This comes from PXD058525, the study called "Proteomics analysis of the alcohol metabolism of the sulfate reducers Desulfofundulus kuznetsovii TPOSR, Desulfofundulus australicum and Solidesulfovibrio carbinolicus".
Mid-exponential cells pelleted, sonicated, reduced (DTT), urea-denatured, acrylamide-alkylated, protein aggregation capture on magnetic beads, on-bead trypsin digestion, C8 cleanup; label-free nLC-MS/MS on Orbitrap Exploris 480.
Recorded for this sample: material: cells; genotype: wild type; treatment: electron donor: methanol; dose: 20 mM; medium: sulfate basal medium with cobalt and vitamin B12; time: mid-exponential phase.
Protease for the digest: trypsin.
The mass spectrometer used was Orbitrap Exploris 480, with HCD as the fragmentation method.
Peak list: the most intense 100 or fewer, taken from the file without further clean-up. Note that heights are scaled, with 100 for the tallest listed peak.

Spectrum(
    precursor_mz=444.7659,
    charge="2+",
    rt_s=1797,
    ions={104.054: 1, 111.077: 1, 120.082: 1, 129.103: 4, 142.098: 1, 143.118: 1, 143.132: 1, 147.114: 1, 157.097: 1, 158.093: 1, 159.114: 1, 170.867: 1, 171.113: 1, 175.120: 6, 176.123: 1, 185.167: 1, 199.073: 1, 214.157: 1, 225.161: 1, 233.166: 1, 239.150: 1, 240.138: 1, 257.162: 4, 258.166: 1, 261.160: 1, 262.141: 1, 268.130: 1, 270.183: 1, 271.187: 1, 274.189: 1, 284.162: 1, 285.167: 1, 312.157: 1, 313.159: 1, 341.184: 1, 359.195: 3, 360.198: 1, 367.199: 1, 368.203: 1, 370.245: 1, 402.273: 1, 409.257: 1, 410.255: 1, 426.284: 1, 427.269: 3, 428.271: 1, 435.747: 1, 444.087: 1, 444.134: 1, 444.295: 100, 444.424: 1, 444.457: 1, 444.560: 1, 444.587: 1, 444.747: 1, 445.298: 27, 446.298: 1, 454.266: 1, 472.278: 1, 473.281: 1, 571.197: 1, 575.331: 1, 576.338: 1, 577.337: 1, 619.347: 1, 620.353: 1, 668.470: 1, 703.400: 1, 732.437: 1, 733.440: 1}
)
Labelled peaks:
F immonium 120.082
a2 129.103
y1 147.114
b2 157.097
y2 262.141
b3 270.183
b3 isotope 271.187
y3-H2O 341.184
y3 359.195
y3 isotope 360.198
y4-H2O 454.266
y4 472.278
y4 isotope 473.281
y5 619.347
y5 isotope 620.353
y6 732.437
y6 isotope 733.440
Proposed sequence: GVLFLPDK, near certain, 99%
Modified residues: none | Formula: C43H69N9O11 | Bond coverage: 6 of 7 | Protein match: Quinolinate synthase (C3Y92_08320, A0A4P6HK20) | Location: 156-163 | Precursor neutral mass: 887.517 Da